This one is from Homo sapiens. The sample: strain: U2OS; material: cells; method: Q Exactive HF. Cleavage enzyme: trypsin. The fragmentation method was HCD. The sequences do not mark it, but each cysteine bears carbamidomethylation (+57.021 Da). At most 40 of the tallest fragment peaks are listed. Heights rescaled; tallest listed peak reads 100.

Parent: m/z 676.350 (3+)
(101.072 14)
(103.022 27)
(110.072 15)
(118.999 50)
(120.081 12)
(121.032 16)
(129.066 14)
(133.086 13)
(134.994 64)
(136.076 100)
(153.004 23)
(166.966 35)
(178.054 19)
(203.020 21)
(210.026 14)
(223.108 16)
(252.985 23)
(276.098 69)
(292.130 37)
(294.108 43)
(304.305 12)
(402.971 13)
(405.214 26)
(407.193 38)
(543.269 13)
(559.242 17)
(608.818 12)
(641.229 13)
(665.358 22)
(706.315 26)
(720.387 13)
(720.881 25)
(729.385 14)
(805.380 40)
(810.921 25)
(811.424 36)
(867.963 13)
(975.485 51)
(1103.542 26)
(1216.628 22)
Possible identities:
1. (+43.01)-SYLYQILQGIVFCHSR | 99%
PTMs: carbamylation on the N-terminus
Formula: C92H139N25O25S
Calculated monoisotopic mass: 2026.0095 Da
Residues whose order the peaks leave open: S1-Y2, G9-I10, C13-R16
Ions assigned: 136.08 [immonium Y] | 276.10 [b2-H2O] | 975.49 [y8] | 294.11 [b2] | 805.38 [y6] | 407.19 [b3] | 292.13 [internal YQ] | 811.42 [y13++ 13C] | 706.32 [y5] | 1103.54 [y9] | 405.21 [internal LYQ] | 810.92 [y13++] | 720.88 [y12-NH3++] | 665.36 [y11++] | 1216.63 [y10] | 559.24 [y4] | 110.07 [immonium H] | 729.39 [y12++] | 101.07 [immonium Q] | 720.39 [y12-H2O++] | 543.27 [y9-H2O++] | 120.08 [immonium F] | 608.82 [y10++]